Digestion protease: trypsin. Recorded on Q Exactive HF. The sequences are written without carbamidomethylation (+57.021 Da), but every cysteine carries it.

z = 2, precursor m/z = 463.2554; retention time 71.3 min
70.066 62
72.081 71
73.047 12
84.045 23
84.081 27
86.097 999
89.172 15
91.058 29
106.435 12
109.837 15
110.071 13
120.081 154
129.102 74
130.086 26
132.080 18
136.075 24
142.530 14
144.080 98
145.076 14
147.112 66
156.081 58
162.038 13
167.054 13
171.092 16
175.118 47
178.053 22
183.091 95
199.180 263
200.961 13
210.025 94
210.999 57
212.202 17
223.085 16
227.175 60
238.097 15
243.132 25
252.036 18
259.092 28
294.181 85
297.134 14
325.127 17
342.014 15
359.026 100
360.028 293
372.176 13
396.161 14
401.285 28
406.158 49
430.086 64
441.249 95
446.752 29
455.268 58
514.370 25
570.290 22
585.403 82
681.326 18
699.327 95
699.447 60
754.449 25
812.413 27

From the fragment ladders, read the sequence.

The precursor at m/z 463.2554 with charge 2+ has a neutral mass of 924.496 Da.

From a start of water plus a proton (19.018), the y ions read from the C-terminal end:
y1 147.112: +128.094 = K
y2 294.181: +147.069 = F
y3 441.249: +147.068 = F
y4 570.290: +129.041 = E
y5 699.327: +129.037 = E
y6 812.413: +113.086 = L/I
Delta (MH+ - last y): 113.09 = L/I

matched_peptide = LLEEFFK; calculated_mass = 924.496 Da. The mass differences alone cannot distinguish L from I.

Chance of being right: 99%
Explained peaks: imm(L/I) (86.097), a(2) (199.180), imm(F) (120.081), y(5) (699.327), y(3) (441.249), y(2) (294.181), y(1)-H2O (129.102), y(1) (147.112), b(2) (227.175), internal EEF (406.158), internal EE (259.092), y(6) (812.413), imm(K-NH3) (84.081), y(1)-NH3 (130.086), internal LE (243.132), imm(E-H2O) (84.045), y(4) (570.290), y(5)-H2O (681.326), internal LEE (372.176)